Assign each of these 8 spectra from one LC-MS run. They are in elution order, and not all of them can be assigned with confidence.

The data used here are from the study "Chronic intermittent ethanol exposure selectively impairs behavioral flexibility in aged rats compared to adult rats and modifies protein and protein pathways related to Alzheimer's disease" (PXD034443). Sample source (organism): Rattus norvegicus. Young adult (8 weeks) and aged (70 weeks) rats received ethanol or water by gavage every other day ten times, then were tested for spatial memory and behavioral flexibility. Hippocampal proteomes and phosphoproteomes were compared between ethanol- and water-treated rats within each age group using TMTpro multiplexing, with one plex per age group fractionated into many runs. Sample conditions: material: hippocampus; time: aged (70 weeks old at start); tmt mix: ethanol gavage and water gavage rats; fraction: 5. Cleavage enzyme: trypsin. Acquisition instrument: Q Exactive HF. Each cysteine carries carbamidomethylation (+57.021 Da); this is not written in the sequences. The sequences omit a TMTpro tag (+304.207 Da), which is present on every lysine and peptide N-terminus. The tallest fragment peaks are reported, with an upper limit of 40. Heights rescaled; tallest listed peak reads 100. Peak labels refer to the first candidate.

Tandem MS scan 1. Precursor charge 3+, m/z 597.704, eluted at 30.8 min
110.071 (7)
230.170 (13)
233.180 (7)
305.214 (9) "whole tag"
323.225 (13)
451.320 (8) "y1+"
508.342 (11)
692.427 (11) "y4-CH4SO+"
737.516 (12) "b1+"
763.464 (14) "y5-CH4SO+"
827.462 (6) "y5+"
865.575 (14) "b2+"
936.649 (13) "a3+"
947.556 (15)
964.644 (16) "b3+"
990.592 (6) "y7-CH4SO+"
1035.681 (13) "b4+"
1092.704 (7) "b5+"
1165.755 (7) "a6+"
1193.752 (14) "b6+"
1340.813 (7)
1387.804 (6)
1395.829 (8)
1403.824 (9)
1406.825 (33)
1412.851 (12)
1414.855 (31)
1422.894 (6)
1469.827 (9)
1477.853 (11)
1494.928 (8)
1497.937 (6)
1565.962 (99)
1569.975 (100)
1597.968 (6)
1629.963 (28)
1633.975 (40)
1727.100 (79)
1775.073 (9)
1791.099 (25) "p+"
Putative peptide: KQVAGTM(ox)K (confidence 0.90)
Mods: oxidation on M7 | Order not shown by the fragments: none

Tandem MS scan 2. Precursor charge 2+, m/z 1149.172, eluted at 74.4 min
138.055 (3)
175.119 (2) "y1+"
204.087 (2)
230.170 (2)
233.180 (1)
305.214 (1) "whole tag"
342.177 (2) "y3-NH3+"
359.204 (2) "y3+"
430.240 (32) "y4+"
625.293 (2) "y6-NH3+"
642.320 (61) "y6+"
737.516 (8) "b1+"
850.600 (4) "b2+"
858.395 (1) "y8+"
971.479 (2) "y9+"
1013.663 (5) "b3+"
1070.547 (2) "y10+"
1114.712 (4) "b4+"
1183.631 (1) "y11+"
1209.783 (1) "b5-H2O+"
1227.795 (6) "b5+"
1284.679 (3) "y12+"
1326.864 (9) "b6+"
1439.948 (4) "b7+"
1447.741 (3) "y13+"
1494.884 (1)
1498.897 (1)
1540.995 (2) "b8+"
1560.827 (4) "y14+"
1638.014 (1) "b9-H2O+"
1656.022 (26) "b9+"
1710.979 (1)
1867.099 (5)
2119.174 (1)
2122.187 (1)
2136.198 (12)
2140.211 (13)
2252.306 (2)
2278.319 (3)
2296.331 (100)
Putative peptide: KLYTLVLTDPDAPSR (confidence 0.99)
Mods: only the fixed ones | Order not shown by the fragments: P10-D11, P13-S14

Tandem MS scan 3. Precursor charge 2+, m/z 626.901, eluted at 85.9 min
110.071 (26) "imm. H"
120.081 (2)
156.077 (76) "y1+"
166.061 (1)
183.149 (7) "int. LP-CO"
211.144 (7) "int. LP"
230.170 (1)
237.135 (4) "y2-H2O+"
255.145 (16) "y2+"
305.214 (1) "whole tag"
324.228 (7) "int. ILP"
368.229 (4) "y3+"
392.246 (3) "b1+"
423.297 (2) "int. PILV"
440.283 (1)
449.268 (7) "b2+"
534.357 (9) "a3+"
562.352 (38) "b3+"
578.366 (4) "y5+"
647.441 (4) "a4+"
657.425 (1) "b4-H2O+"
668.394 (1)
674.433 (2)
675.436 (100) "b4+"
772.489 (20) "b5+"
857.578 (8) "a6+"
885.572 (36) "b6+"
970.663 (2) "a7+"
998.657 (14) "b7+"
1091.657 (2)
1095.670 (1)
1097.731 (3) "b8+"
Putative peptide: SGILPILVH (confidence 0.99)
Mods: only the fixed ones | Order not shown by the fragments: none

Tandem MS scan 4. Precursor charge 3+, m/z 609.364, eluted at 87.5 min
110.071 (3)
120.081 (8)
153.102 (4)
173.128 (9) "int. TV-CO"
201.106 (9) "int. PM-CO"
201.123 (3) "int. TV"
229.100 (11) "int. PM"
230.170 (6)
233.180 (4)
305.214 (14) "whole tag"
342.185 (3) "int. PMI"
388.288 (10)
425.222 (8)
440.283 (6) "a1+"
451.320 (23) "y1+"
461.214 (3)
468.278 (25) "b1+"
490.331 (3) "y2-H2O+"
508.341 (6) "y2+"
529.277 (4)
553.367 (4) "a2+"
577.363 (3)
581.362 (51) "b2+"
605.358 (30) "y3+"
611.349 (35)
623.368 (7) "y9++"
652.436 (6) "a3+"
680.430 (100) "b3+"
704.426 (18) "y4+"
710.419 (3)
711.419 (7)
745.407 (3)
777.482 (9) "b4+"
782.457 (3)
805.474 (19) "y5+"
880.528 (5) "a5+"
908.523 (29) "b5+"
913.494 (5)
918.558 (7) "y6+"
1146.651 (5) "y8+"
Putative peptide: YIVPMITVD(-h2o)GK (confidence 0.85); or other (confidence 0.15)
Mods: dehydration on D9 | Order not shown by the fragments: none

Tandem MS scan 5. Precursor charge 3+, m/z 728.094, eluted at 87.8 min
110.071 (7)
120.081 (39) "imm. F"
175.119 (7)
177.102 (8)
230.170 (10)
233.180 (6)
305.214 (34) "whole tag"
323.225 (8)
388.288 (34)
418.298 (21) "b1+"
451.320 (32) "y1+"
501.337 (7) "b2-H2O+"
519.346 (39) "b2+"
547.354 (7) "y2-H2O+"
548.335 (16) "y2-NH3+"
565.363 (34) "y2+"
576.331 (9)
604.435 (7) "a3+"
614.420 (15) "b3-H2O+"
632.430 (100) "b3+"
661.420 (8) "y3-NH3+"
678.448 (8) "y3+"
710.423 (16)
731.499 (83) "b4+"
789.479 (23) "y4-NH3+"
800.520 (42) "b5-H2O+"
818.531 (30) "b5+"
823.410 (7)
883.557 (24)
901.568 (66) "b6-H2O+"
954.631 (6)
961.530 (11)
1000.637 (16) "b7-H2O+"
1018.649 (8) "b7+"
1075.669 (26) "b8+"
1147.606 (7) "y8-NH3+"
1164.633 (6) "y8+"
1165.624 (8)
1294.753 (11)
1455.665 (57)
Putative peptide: LTIVSTVGFGD(-h2o)QINK (confidence 0.70); or LTIVST(-h2o)VGFGDQINK (confidence 0.15); or other (confidence 0.15)
Positional isomers that this scan does not fully resolve.

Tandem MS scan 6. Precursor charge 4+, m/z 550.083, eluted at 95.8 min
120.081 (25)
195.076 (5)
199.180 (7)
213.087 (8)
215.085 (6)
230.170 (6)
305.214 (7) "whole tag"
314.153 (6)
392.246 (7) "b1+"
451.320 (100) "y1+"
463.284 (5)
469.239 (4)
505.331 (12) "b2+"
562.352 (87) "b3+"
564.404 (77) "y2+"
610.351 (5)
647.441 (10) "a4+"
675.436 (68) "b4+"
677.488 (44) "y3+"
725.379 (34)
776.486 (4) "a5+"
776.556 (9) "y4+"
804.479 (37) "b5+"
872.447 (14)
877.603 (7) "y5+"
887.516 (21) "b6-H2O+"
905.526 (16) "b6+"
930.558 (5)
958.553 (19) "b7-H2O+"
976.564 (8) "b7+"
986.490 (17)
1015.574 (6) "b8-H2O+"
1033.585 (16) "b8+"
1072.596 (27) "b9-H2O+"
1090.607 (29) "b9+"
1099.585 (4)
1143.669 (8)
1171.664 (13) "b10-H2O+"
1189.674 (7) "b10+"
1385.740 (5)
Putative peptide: SLGIETAGGVMTVLIK (confidence 0.85); or SLGLETAGGVMTVLIK (confidence 0.15)
Leucine and isoleucine cannot be told apart here.
Mods: only the fixed ones | Order not shown by the fragments: none

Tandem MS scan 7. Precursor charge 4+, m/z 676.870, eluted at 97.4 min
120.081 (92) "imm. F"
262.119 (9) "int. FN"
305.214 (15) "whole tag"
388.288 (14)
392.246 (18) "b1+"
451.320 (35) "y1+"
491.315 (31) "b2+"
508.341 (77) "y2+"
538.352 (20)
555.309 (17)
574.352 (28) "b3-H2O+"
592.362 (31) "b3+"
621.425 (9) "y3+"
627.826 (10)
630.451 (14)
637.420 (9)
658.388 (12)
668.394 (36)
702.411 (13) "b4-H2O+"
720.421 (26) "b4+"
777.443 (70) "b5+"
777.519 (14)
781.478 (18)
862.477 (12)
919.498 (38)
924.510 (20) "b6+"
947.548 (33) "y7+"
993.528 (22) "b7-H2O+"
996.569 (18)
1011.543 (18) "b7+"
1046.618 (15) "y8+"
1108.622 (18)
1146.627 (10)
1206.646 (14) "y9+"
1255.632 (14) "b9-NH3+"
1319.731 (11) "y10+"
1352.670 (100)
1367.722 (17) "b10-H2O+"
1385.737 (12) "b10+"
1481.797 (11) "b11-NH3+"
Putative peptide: SVTQGFSFNILCVGET(-h2o)GIGK (confidence 0.55); or SVTQGFSFNILCVGE(-h2o)TGIGK (confidence 0.30); or other (confidence 0.15)
Positional isomers that this scan does not fully resolve.

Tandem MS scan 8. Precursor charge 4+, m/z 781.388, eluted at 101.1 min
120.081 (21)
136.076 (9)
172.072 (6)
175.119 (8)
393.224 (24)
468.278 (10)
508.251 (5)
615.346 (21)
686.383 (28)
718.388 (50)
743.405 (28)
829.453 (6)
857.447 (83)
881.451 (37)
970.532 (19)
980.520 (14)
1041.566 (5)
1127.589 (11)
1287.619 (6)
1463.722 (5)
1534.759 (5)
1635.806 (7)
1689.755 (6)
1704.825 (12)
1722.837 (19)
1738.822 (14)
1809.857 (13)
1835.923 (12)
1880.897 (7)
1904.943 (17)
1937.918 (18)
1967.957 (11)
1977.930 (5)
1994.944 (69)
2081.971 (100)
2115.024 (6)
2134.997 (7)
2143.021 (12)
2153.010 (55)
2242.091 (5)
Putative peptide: no reliable match